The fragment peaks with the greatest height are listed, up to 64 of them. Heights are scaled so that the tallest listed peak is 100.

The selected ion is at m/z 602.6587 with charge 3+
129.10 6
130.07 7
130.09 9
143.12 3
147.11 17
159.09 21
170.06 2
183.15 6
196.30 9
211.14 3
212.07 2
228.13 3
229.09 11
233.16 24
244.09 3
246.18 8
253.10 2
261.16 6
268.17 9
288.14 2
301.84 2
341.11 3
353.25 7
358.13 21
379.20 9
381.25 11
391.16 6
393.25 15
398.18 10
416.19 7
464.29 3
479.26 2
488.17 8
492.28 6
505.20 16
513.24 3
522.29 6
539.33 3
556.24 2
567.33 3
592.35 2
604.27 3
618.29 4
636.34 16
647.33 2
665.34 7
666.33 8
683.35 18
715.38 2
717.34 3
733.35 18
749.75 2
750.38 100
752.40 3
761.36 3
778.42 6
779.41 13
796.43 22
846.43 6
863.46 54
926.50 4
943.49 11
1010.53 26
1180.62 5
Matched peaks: 147.11 (y1 +K) | 246.18 (y2 +V) | 393.25 (y3 +F) | 522.29 (y4 +E) | 636.34 (y5 +N) | 750.38 (y6 +N) | 863.46 (y7 +I) | 1010.53 (y8 +F) | 1180.62 (y10 +GL) | 288.14 (b2 +WT) | 416.19 (b3 +Q) | 513.24 (b4 +P) | 683.35 (b6 +LG) | 796.43 (b7 +L) | 943.49 (b8 +F) | 129.10 (y1-H2O) | 130.09 (y1-NH3) | 733.35 (y6-NH3) | 846.43 (y7-NH3) | 398.18 (b3-H2O) | 665.34 (b6-H2O) | 666.33 (b6-NH3) | 778.42 (b7-H2O) | 779.41 (b7-NH3) | 183.15 (int. PL-CO) | 211.14 (int. PL) | 228.13 (int. IN) | 229.09 (int. NN) | 233.16 (int. LF-CO) | 244.09 (int. NE) | 261.16 (int. LF) | 268.17 (int. PLG) | 358.13 (int. NNE) | 381.25 (int. PLGL) | 391.16 (int. NEF) | 505.20 (int. NNEF) | 159.09 (immonium W)
Plausible peptides:
* WTQPLGLFINNEFVK, probability 99%
Calculated monoisotopic mass: 1804.9512 Da | Matched intensity: 84% | Species: Sordaria macrospora | Neutral mass: 1804.954 Da | Order not fixed by the main ion series: W1-T2

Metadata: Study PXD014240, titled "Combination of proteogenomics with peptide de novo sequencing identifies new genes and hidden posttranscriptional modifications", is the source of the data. Sample species: Sordaria macrospora. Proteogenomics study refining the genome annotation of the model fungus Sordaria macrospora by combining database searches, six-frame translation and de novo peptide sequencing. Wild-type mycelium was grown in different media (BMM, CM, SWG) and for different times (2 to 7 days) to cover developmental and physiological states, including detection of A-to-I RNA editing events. Experimental condition: strain: R19027 (wild type); genotype: wild type; genome: PRJNA391581; material: mycelium; time: 7 days; medium: BMM liquid medium; method: trypsin digestion, pH 8. The protein sample was treated with trypsin for digestion.